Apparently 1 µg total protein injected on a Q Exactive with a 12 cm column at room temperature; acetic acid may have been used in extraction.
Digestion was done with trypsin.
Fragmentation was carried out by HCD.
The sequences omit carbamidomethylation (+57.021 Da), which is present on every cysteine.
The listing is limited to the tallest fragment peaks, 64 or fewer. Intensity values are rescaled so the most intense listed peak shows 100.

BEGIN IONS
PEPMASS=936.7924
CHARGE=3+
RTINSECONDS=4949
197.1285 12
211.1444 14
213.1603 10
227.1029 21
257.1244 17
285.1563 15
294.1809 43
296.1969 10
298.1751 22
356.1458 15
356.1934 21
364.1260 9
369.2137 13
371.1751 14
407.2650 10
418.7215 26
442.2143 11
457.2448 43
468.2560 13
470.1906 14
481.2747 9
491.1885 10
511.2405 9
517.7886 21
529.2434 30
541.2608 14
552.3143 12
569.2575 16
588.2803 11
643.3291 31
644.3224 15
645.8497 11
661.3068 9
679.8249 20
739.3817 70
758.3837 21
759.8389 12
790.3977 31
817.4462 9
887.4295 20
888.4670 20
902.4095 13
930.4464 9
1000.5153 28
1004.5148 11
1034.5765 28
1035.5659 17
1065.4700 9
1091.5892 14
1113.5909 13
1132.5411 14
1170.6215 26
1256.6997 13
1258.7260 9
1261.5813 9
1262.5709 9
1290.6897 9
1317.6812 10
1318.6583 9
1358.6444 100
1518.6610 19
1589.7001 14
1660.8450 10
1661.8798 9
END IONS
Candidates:
#1 SPLACPLPVVGQACPEENVFWYFK, 0.99
Modified residues: only the fixed ones | Chemical formula: C131H190N30O35S2 | Backbone bonds with an ion: 15 of 23 | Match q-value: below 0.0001 | Residues the ladder does not order: S1-L3, P6-L7, P8-V10, E17-V19, F23-K24
Fragment matches: y10 = 1358.6444 | b7 = 739.3817 | y3 = 457.2448 | y2 = 294.1809 | y4 = 643.3291 | y5 = 790.3977 | b5 = 529.2434 | b10 = 1034.5765 | b3 = 298.1751 | int VGQA = 356.1934 | int PE = 227.1029 | y10++ = 679.8249 | y11 = 1518.6610 | int GQA = 257.1244 | int PEENV = 569.2575 | int VGQ = 285.1563 | int PEE = 356.1458 | int PL = 211.1444 | int PEEN = 470.1906 | y8 = 1132.5411 | int CPL = 371.1751 | y12 = 1589.7001 | b11 = 1091.5892 | b4 = 369.2137 | y11++ = 759.8389 | int PV = 197.1285 | int PVVGQA = 552.3143 | int PLAC = 442.2143 | int PLPV = 407.2650 | int PVV = 296.1969 | b13 = 1290.6897 | b5-H2O = 511.2405 | int PVVGQ = 481.2747 | y9 = 1261.5813